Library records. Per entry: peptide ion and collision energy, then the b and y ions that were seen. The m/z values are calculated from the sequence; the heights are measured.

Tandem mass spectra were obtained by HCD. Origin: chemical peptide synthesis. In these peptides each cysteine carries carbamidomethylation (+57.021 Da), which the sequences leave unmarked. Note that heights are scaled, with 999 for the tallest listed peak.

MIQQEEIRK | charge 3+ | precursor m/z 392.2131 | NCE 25
BEGIN PEAKS
147.113   41 (y1)
208.653   27 (y3^2)
245.132   110 (b2)
273.174   27 (y4^2)
303.214   68 (y2)
337.695   14 (y5^2)
373.190   27 (b3)
401.725   68 (y6^2)
416.298   137 (y3)
465.754   616 (y7^2)
522.296   999 (y8^2)
545.341   137 (y4)
674.383   178 (y5)
802.442   260 (y6)
930.500   27 (y7)
END PEAKS

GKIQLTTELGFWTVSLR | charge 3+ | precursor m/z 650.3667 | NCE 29
BEGIN PEAKS
175.119   110 (y1)
186.124   80 (b2)
288.203   60 (y2)
299.208   20 (b3)
375.235   260 (y3)
381.219   110 (y6^2)
427.266   40 (b4)
436.248   20 (b8^2)
454.753   40 (y7^2)
474.303   589 (y4)
521.301   50 (b10^2)
540.350   80 (b5)
575.351   999 (y5)
594.835   20 (b11^2)
641.398   70 (b6)
738.398   40 (b13^2)
742.446   50 (b7)
761.430   979 (y6)
871.488   270 (b8)
882.488   20 (y15^2)
908.499   160 (y7)
965.520   440 (y8)
984.572   90 (b9)
1041.594   280 (b10)
1078.604   70 (y9)
1188.662   230 (b11)
END PEAKS

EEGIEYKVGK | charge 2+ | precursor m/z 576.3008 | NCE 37
BEGIN PEAKS
147.113   370 (y1)
204.134   819 (y2)
259.092   260 (b2)
303.203   719 (y3)
316.114   230 (b3)
418.747   20 (y7^2)
429.198   30 (b4)
431.298   500 (y4)
447.258   50 (y8^2)
594.361   679 (y5)
723.404   999 (y6)
836.488   90 (y7)
893.509   370 (y8)
1022.552   30 (y9)
END PEAKS